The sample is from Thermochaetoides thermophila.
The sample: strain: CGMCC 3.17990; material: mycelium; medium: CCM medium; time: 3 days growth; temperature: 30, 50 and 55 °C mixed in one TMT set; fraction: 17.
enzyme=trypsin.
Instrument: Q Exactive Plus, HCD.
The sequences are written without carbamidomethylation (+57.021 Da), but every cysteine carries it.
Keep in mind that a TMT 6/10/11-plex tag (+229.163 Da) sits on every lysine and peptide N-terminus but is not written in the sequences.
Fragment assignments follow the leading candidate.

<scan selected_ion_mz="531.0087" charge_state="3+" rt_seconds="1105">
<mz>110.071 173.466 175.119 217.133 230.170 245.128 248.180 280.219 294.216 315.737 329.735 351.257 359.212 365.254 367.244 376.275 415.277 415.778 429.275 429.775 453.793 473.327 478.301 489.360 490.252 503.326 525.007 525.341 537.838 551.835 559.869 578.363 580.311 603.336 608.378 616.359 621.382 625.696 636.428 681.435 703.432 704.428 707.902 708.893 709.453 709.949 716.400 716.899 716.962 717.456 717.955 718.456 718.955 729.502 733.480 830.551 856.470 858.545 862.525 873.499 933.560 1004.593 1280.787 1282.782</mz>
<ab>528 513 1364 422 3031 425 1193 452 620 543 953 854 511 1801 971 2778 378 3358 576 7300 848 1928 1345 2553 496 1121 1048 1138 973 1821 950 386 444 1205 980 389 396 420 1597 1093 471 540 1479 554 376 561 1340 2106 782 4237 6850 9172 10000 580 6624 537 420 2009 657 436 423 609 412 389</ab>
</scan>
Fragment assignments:
376.275  y1
489.360  y2
636.428  y3
733.480  y4
367.244  y4++
862.525  y5
933.560  y6
1004.593  y7
294.216  b1++
329.735  b2++
729.502  b3
365.254  b3++
858.545  b4
429.775  b4++
478.301  b5++
551.835  b6++
608.378  b7++
830.551  a4
525.007  parent-H2O+++
230.170  cleaved tag
525.341  parent-H2O+++ 13C
First choice: KAAEPFLK (prob. 99%)
PTMs: only the fixed ones
Formula: C67[13C]12H130N13[15N]3O17
Error: -4.4 ppm
Bonds covered: 7 of 7
Source protein: Eukaryotic translation initiation factor 5-like protein (CTHT_0024540, G0S5E7)